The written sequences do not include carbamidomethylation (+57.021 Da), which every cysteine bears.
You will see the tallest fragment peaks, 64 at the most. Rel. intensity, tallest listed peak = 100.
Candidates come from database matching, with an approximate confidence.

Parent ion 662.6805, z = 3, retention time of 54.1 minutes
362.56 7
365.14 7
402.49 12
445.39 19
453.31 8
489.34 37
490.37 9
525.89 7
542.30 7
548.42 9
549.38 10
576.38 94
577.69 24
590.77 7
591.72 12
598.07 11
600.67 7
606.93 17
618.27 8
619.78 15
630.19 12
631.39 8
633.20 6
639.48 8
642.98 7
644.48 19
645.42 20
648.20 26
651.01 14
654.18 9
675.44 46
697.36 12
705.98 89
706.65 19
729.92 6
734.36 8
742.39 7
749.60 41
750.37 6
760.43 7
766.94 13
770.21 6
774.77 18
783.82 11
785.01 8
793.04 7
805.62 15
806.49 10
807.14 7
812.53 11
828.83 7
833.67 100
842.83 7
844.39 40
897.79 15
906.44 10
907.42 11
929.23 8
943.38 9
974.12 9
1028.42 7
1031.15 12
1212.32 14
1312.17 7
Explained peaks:
  402.49 y3 +VQR
  489.34 y4 +S
  576.38 y5 +S
  675.44 y6 +V
  445.39 y8^2 +DV
  844.39 y16^2
  453.31 b5
  549.38 b11^2
  606.93 b12^2 +D
  705.98 b14^2 +VV
  749.60 b15^2 +S
  793.04 b16^2 +S
  842.83 b17^2 +V
  906.44 b18^2 +Q
  598.07 b12-H2O^2
  833.67 b17-H2O^2
  897.79 b18-H2O^2
  490.37 y4 iso1
Peptide matches:
1. IANPGPGTEFLDVVSSVQR, probability 99%
Molecular formula: C87H140N24O29; Monoisotopic mass: 1985.0218 Da; Intensity explained: 54%; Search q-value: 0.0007; Precursor neutral mass: 1985.020 Da; Cleavage: one end was not made by the enzyme; Residues the ladder does not order: I1-N3, P4-G5, P6-L11

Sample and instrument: The origin of the sample is Verticillium longisporum. The sample: strain: Vl43; material: culture supernatant (exoproteome); medium: simulated xylem medium; time: 4 days in test medium after 4 days pre-culture. The protease here was trypsin. Fragmentation by CID; spectra measured on LTQ Orbitrap Velos. Fragments were measured at unit resolution, so match them within 0.5 m/z.